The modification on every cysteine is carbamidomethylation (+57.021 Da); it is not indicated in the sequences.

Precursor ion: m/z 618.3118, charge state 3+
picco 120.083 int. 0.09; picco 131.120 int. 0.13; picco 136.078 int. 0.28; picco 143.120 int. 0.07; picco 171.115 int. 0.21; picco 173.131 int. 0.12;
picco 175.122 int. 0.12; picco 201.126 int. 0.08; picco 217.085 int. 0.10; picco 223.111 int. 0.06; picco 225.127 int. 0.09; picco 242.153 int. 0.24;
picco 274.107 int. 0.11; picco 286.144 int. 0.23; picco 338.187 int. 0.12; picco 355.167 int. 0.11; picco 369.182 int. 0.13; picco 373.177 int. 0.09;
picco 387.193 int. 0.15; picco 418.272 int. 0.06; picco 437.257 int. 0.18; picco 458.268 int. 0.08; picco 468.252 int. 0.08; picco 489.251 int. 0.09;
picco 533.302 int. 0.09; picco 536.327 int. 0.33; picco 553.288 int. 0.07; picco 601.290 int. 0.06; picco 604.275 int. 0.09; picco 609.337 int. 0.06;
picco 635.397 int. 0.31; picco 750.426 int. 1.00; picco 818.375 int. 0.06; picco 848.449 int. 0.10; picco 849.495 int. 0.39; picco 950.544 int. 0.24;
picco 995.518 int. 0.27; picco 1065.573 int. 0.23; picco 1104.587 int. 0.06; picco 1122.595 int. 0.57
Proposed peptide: YSTDLHSLGQYVQEGR (uncertain, 40%); or something else (uncertain, 60%)
Fragment ions: Y immonium at 136.08, y1 at 175.12, a2 at 223.11, y5-NH3(2+) at 286.14, y4 at 489.25

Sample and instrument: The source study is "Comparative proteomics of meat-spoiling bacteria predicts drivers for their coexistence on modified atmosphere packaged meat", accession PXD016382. The sample: material: bacterial cells; medium: meat simulation medium; time: exponential growth phase. Cleaved with trypsin. MS2 spectra: HCD, acquired on Q Exactive HF-X.